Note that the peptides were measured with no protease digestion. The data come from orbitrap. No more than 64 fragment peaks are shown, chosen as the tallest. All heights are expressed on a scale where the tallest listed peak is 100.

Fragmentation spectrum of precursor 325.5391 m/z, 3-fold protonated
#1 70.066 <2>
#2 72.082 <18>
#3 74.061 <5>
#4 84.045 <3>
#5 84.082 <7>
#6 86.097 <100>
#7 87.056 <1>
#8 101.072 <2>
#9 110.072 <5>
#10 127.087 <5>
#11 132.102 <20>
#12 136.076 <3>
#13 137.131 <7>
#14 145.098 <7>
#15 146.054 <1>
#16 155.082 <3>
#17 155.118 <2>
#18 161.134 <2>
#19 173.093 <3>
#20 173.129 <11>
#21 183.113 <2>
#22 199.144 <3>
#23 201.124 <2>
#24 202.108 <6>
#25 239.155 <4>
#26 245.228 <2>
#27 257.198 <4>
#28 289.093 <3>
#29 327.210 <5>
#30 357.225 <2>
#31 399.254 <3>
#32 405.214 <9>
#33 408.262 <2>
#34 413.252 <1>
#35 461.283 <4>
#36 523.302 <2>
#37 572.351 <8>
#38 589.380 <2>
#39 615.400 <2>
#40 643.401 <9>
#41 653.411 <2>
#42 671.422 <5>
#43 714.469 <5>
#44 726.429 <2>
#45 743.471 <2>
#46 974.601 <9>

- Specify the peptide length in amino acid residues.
  It contains 9 residues.

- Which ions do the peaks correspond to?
  y1 (132.102); b2 (201.124); b3 (357.225); b5 (572.351); b6 (671.422); b2-H2O (183.113); b6-H2O (653.411); b6-H2O++ (327.210); b8-H2O++ (413.252); a2 (173.129); prec (974.601); TA-CO internal (145.098); TA-H2O internal (155.082); TA internal (173.093); imm V (72.082); imm T (74.061); imm K-NH3 (84.082); imm L/I (86.097)

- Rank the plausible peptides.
  SLRSKVTAI
Chance of being right: 0.99

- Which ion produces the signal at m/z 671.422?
  The ion at m/z 671.422 is b6, corresponding to the first 6 residues (SLRSKV), charge 1+.

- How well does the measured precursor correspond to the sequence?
  Referenced to the computed m/z of 325.5380, the error is +3.5 ppm.

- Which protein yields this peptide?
  BET1 homolog (BET1, O15155), residues 38 to 46.

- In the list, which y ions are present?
  y1.